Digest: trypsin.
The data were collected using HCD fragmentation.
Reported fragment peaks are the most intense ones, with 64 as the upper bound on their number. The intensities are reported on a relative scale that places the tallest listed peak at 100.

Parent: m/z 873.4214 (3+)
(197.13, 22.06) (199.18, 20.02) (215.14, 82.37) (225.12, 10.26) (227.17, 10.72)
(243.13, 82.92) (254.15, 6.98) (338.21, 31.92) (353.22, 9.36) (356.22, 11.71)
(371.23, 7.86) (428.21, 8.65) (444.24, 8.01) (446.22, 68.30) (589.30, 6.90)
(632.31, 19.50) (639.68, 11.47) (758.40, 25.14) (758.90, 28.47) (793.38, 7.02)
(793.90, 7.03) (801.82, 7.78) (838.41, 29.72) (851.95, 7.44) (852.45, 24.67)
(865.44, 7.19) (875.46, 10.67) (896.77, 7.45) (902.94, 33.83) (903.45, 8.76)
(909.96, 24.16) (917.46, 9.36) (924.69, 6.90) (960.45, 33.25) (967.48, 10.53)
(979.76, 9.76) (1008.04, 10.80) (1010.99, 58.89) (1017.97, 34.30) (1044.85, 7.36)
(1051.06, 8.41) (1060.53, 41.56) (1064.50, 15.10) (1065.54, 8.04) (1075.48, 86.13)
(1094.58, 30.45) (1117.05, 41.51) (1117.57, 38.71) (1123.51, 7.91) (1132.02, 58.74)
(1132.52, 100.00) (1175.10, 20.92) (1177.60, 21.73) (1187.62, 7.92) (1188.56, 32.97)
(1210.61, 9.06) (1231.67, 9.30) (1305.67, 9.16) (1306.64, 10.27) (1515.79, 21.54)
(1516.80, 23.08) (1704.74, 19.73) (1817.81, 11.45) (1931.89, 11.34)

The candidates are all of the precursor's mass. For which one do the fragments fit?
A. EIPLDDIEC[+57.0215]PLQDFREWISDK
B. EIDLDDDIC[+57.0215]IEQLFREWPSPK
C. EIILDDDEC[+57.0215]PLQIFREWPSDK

It's C: EIILDDDEC[+57.0215]PLQIFREWPSDK. Totals of matched b and y ions: 2 for A, 2 for B and 18 for C.

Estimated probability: 99%
Peak identities: 446.22 = y4, 632.31 = y5 +W, 917.46 = y7 +RE, 1064.50 = y8 +F, 1177.60 = y9 +I, 589.30 = y9(2+), 1305.67 = y10 +Q, 1515.79 = y12 +PL, 758.40 = y12(2+), 838.41 = y13(2+) +C[+57.0215], 902.94 = y14(2+) +E, 960.45 = y15(2+) +D, 1017.97 = y16(2+) +D, 1075.48 = y17(2+) +D, 1132.02 = y18(2+) +L, 1188.56 = y19(2+) +I, 243.13 = b2 +EI, 356.22 = b3 +I, 428.21 = y4-18, 1123.51 = y18-17(2+), 225.12 = b2-18, 338.21 = b3-18, 215.14 = a2, 199.18 = int. II-28, 227.17 = int. II, 758.90 = y12(2+) M+1, 1132.52 = y18(2+) M+1, 1516.80 = y12 M+1